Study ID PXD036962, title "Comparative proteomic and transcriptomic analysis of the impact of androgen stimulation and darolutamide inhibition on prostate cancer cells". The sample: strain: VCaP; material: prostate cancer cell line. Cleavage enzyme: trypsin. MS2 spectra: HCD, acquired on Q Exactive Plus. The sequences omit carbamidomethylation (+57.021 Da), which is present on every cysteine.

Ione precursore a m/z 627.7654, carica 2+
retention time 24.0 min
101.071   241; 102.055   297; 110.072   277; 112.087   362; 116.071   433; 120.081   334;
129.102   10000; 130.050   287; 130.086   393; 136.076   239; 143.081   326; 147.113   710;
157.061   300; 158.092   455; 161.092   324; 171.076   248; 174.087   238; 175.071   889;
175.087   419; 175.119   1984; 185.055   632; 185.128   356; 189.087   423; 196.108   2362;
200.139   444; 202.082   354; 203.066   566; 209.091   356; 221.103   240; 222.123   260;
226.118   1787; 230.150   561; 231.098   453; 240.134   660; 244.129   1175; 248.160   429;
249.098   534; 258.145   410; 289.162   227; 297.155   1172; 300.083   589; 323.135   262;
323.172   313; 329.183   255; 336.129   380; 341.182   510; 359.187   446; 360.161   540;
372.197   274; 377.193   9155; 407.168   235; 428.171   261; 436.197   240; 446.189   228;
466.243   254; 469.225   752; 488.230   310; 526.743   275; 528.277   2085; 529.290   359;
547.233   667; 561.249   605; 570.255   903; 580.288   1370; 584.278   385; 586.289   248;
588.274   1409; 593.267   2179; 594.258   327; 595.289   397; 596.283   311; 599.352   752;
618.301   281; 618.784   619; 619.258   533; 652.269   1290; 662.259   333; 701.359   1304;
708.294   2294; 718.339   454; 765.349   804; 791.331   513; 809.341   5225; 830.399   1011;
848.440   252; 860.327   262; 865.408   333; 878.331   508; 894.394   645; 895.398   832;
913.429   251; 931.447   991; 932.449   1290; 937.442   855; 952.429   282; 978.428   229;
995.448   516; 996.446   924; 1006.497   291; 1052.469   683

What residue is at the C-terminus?
Arginine [R].

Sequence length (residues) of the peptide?
It has 10 residues.

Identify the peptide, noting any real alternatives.
DSDKTDTDW(ox)R
Est. probability: 0.90
Other candidates: none in contention

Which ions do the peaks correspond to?
175.119 = y1 | 377.193 = y2 | 593.267 = y4 | 708.294 = y5 | 809.341 = y6 | 937.442 = y7 | 469.225 = y7 2+ | 1052.469 = y8 | 526.743 = y8 2+ | 570.255 = y9 2+ | 203.066 = b2 | 446.189 = b4 | 547.233 = b5 | 662.259 = b6 | 878.331 = b8 | 158.092 = y1-NH3 | 360.161 = y2-NH3 | 791.331 = y6-H2O | 561.249 = y9-H2O 2+ | 185.055 = b2-H2O | 300.083 = b3-H2O | 428.171 = b4-H2O | 860.327 = b8-H2O | 175.071 = a2 | 619.258 = parent-NH3 2+ | 112.087 = immonium R-NH3

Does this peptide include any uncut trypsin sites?
The peptide has 1, after K4.

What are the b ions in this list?
b2, b4, b5, b6 and b8.

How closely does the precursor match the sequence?
Calc. m/z 627.7653, error +0.2 ppm.